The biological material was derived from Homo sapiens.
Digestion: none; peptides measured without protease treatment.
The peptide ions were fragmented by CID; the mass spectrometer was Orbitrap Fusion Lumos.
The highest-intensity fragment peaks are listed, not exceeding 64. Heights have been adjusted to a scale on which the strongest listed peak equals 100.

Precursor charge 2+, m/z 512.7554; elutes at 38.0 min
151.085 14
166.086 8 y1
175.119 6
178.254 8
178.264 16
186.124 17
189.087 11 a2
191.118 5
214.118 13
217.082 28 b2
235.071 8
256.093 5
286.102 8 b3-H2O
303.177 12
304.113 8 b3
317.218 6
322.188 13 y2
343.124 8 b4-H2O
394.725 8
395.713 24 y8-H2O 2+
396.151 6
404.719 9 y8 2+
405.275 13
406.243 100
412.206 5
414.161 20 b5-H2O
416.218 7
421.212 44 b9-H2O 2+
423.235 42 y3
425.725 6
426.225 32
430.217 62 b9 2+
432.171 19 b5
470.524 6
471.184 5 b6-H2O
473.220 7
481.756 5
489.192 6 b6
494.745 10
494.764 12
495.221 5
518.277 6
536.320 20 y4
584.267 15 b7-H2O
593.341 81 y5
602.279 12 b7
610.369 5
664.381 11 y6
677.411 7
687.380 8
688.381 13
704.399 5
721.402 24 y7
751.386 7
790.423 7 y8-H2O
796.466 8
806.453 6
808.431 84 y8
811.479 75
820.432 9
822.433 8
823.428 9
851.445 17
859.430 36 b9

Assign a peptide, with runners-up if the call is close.
SESGAGLTRF (prob. 99%)

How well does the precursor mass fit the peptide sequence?
The calculated m/z is 512.7565, so the error is -2.2 ppm.

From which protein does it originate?
Melanoma-associated antigen D2 (MAGED2, Q9UNF1), residues 5 to 14.

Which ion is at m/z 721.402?
For m/z 721.402, the assignment is y7: the last 7 residues (GAGLTRF), charge 1+.

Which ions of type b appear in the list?
b2, b3, b5, b6, b7 and b9.